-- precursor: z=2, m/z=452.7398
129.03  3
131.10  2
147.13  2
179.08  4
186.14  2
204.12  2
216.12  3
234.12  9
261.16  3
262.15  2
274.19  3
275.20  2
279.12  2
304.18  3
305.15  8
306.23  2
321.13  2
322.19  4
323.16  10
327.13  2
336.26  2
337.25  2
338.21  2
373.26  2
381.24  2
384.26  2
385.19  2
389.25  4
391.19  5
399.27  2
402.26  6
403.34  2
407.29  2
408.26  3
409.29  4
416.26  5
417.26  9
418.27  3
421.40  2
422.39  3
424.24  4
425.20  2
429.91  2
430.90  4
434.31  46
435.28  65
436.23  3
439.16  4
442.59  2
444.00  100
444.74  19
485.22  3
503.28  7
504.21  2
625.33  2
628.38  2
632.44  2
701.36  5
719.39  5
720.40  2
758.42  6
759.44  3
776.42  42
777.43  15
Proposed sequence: KGSETPTGK
Estimated probability: 99%
Lower-ranked matches: none close
PTMs: none | Formula: C37H65N11O15 | Explained intensity: 37% | Bond coverage: 5 of 8 | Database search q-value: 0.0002 | Source protein: Cell wall protein cwp22 (cwp22, Q183E7) | Stretches of unproven order: S3-P6
Explained peaks: 147.13 = y1 +K | 204.12 = y2 +G | 305.15 = y3 +T | 719.39 = y7 | 776.42 = y8 +G | 444.00 = parent-H2O^2+ | 720.40 = y7 13C | 777.43 = y8 13C

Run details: Sample from Clostridioides difficile 630. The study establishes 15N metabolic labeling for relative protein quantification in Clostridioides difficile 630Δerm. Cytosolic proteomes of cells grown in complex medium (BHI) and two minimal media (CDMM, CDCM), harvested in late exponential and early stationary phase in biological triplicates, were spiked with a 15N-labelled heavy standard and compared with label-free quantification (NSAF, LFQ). Sample conditions: strain: 630Δerm; material: cells; extract: cytosolic protein fraction; medium: brain heart infusion (BHI) complex medium; time: late exponential phase; internal standard: 15N-labelled cells grown on 15N-CDCM. Digested with trypsin. Acquisition details: instrument LTQ Orbitrap Velos, fragmentation CID. Fragment m/z values are accurate only to about 0.5.